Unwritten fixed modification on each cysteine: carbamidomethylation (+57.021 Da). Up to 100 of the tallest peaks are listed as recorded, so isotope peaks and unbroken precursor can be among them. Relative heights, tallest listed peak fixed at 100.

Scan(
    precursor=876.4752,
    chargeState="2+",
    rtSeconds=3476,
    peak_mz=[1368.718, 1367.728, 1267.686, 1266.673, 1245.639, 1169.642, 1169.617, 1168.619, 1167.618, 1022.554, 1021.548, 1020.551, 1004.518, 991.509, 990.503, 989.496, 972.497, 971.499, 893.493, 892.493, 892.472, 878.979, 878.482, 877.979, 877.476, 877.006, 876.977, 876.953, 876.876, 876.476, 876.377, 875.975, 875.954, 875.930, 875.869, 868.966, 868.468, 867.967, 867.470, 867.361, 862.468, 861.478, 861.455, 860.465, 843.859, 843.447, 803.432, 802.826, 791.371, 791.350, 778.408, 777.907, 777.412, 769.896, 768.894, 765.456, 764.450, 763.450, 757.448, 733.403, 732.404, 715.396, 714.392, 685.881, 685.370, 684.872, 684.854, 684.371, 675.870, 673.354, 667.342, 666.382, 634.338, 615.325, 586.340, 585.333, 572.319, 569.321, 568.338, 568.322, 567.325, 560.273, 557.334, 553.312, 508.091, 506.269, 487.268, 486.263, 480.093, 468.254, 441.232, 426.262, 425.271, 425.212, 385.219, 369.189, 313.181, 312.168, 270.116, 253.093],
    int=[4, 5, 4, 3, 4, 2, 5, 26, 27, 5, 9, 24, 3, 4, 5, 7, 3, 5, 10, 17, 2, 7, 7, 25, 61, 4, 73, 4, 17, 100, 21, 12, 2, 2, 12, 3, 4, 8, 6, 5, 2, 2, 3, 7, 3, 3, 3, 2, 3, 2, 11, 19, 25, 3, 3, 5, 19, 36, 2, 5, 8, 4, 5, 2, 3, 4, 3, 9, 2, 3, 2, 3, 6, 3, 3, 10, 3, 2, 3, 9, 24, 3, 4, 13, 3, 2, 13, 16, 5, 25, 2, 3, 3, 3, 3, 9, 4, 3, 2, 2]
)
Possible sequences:
1. VVWTVFQEPIQLHR [99%]
Modifications: none | Elemental formula: C83H126N22O20 | Calculated monoisotopic mass: 1750.9519 Da | Precursor error: -9.1 ppm | Measured neutral mass: 1750.936 Da
Ions assigned: {"876.476": "precursor^2", "876.977": "precursor^2 isotope", "877.476": "precursor^2 2nd isotope", "763.450": "y6", "1167.618": "y9", "1168.619": "y9 isotope", "468.254": "b4-H2O", "777.412": "y12^2", "877.979": "precursor^2 3rd isotope", "567.325": "b5-H2O", "1020.551": "y8", "777.907": "y12^2 isotope", "764.450": "y6 isotope", "892.493": "y7", "486.263": "b4", "553.312": "y4", "778.408": "y12^2 2nd isotope", "893.493": "y7 isotope", "585.333": "b5", "684.371": "y11^2", "1021.548": "y8 isotope", "867.967": "precursor-NH3^2", "732.404": "b6", "860.465": "b7", "989.496": "b8", "867.470": "precursor-H2O^2", "714.392": "b6-H2O", "1169.617": "y9 2nd isotope", "733.403": "b6 isotope", "990.503": "b8 isotope", "1022.554": "y8 2nd isotope", "971.499": "b8-H2O", "765.456": "y6 2nd isotope", "1367.728": "y11", "1267.686": "y10 isotope", "715.396": "b6-H2O isotope", "684.872": "y11^2 isotope", "991.509": "b8 2nd isotope", "868.468": "precursor-NH3^2 isotope", "385.219": "b3", "685.370": "y11^2 2nd isotope", "1266.673": "y10", "843.447": "b7-NH3", "586.340": "b5 isotope", "868.966": "precursor-NH3^2 2nd isotope", "972.497": "b8-H2O isotope", "768.894": "y12-NH3^2", "675.870": "y11-NH3^2"}

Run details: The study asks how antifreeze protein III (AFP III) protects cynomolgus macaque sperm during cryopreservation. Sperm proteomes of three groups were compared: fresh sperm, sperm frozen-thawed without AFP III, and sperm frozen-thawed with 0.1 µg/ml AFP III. Recorded for this sample: organism: Macaca fascicularis; material: sperm. The proteins were cleaved with trypsin. Measurements were performed with timsTOF Pro as the instrument.